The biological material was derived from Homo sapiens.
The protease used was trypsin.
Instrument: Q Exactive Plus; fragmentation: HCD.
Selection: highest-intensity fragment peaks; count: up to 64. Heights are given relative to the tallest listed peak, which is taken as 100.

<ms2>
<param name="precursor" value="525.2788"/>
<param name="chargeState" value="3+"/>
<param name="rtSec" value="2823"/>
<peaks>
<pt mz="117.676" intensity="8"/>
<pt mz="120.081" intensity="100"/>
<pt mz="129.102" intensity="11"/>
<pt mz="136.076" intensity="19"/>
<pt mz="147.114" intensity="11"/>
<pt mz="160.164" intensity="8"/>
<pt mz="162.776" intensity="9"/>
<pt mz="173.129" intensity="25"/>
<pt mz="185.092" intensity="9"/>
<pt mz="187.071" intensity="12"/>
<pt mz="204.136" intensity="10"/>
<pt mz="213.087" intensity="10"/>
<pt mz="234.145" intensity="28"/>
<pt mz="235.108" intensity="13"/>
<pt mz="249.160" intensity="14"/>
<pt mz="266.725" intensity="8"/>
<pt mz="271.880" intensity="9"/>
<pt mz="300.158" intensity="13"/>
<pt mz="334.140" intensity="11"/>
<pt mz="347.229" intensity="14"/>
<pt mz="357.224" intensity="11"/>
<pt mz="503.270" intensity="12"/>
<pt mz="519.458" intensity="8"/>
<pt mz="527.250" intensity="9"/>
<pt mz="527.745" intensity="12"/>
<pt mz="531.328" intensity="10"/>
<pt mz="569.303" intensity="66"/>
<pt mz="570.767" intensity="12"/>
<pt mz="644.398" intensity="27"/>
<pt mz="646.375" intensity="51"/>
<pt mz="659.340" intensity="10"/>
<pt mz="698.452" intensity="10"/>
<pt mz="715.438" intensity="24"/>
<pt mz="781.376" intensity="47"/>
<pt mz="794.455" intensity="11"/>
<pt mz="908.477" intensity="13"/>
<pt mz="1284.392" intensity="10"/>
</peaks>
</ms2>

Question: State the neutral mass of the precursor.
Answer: 1572.815 Da. Working: subtract the proton mass 1.00728 from the m/z, then multiply by 3.

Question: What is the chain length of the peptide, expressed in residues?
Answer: It contains 14 residues.

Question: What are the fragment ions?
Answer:
120.08,imm(F)
569.30,b(5)
646.38,y(6)
781.38,b(7)
234.15,y(2)
173.13,a(2)
347.23,y(3)
300.16,internal-DAL
908.48,y(8)
187.07,internal-DA
503.27,y(9) 2+
147.11,y(1)
357.22,b(3)
129.10,y(1)-H2O
334.14,internal-FDA
213.09,internal-PD
185.09,internal-PD-CO

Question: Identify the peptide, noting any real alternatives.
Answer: SLRPDPN(deam)FDALISK - secure

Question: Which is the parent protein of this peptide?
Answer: E3 ubiquitin-protein ligase RING1 (RING1, Q06587), residues 96 to 109; the same sequence is also encoded elsewhere (other genes: 1).